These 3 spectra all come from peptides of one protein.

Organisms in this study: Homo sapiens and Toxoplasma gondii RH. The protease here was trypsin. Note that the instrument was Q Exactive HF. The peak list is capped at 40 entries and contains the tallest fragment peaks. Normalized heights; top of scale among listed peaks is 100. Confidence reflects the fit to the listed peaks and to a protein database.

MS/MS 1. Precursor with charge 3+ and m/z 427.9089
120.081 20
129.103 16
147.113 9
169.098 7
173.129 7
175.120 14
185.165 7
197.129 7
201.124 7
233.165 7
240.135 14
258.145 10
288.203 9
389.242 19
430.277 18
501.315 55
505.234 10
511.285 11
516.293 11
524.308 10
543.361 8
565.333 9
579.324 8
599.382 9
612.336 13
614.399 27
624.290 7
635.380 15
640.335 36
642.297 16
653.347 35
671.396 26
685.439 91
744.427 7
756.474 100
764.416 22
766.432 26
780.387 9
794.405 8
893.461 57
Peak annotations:
  147.11 y1 +K
  389.24 y3 +LE
  635.38 y5 +FV
  764.42 y6 +E
  511.29 y8++ +KE
  794.41 b6
  893.46 b7 +V
  129.10 y1-H2O
  258.15 y2-H2O
  233.17 a2
  505.23 int(EEFV)
  120.08 imm F
Interpretation: LFKEEFVLEK
Est. probability: 99%
Not ruled out: none

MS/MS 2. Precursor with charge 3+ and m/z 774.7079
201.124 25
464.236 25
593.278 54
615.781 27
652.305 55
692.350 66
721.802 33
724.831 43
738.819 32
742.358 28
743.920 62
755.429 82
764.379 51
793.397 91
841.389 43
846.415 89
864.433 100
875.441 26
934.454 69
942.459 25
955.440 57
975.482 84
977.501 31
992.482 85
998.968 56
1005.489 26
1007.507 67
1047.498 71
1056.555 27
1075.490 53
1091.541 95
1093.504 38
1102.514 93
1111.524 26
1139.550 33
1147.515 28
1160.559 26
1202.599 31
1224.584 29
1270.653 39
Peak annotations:
  464.24 y4
  593.28 y5 +E
  692.35 y6 +V
  793.40 y7 +T
  864.43 y8 +A
  992.48 y9 +Q
  1139.55 y10 +F
  934.45 y17++
  998.97 y18++ +E
  1047.50 y19++ +P
  955.44 b9
  846.42 y8-H2O
  201.12 a2
Interpretation: EVPEGEEKGDLFQATVESETK
Est. probability: 99%
Not ruled out: none

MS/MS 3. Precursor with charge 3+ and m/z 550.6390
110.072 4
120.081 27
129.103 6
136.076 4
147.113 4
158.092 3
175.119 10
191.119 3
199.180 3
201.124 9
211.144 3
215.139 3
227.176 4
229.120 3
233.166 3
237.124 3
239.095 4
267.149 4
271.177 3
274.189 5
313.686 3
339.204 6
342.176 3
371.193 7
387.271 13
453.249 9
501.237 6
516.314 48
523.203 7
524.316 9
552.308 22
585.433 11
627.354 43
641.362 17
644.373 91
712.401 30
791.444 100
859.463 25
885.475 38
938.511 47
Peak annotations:
  175.12 y1 +R
  274.19 y2 +V
  387.27 y3 +L
  516.31 y4 +E
  644.37 y5 +Q
  791.44 y6 +F
  938.51 y7 +F
  641.36 b6
  712.40 b7 +A
  859.46 b8 +F
  158.09 y1-NH3
  313.69 y5-H2O++
  552.31 b5-H2O
  371.19 int(QEL)
  120.08 imm F
Interpretation: AKQELAAFFQELVR
Est. probability: 99%
Not ruled out: none

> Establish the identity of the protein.
LETM1 domain-containing protein LETM2,mitochondrial (BN1205_082170, V4Z0I9, Toxoplasma gondii).

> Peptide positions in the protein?
AKQELAAFFQELVR (420-433), LFKEEFVLEK (485-494), EVPEGEEKGDLFQATVESETK (817-837).

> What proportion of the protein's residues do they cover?
4%, that is 45 of 1101 residues.